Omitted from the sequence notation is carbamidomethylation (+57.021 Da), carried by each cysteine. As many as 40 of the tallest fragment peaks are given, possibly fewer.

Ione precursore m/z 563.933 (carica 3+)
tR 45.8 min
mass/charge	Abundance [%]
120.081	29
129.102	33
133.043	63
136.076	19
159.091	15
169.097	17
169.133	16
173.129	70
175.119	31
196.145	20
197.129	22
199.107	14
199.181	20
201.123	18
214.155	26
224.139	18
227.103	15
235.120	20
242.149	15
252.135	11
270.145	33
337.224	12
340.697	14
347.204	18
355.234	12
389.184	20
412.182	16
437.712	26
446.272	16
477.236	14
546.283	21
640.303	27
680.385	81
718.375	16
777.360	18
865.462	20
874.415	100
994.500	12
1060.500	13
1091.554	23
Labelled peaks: 175.119 is y1 | 477.236 is y5 | 640.303 is y6 | 777.360 is y7 | 389.184 is y7++ | 874.415 is y8 | 437.712 is y8++ | 1060.500 is y9 | 201.123 is b2 | 173.129 is a2 | 252.135 is int(PAT-H2O) | 270.145 is int(PAT) | 133.043 is C(cam) immonium | 136.076 is Y immonium | 159.091 is W immonium
Candidate: SLCPATWPHYSGSAR, 0.99
Chemical formula: C74H108N22O22S; Monoisotopic mass: 1688.7729 Da; Intensity explained: 48%; Bonds covered: 7 of 14
Further peaks fit a co-eluting peptide: QLLIEPEGQPHVATR (3+, m/z 563.31): 242.149 is b2 | 347.204 is y3 | 355.234 is b3 | 446.272 is y4 | 680.385 is y6 | 865.462 is y8 | 994.500 is y9 | 1091.554 is y10

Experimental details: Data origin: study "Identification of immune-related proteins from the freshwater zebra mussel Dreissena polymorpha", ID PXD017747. The biological material was derived from Dreissena polymorpha. The digest was prepared with trypsin. Instrument for these spectra: Q Exactive HF.